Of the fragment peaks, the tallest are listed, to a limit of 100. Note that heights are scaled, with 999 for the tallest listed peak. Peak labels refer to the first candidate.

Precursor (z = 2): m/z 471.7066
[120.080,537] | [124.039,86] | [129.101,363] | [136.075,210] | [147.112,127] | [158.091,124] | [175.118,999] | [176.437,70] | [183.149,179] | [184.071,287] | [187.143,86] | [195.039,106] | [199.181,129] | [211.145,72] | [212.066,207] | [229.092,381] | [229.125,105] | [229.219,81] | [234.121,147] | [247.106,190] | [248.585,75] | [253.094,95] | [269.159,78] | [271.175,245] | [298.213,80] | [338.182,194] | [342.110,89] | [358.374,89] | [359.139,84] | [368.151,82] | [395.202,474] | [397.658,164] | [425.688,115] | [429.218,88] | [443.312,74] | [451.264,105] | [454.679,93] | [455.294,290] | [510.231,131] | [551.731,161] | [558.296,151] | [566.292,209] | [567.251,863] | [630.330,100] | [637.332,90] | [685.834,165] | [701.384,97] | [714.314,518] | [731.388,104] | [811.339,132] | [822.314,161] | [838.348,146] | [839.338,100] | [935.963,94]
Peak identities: y1 +R = 175.118, y2 +Y = 338.182, y3 +G = 395.202, y4 +D = 510.231, y5 +G = 567.251, y6 +F = 714.314, b2 +NN = 229.092, y1-NH3 = 158.091, y4-NH3(2+) = 247.106, y7-NH3 = 811.339, b2-NH3 = 212.066, imm F = 120.080, imm Y = 136.075
Candidates, best first: {"NNFGDGYR": "high"}
Chemical formula: C40H55N13O14; Calculated mass: 941.3991 Da; Precursor error: -0.5 ppm; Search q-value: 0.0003; Protein match: Phosphatidylinositol-3-phosphatase SAC1 (sacm-1l, Q93641); Location: 502-509; Organism: Caenorhabditis elegans; Observed mass: 941.399 Da; Stretches of unproven order: none

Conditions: The sample under study is from Caenorhabditis elegans. Conditions of this sample: material: embryos; treatment: heat stress (26 °C); extract: GFP-Trap immunoprecipitation. The peptides come from proteins digested with trypsin. Measured on Orbitrap Exploris 480 (HCD).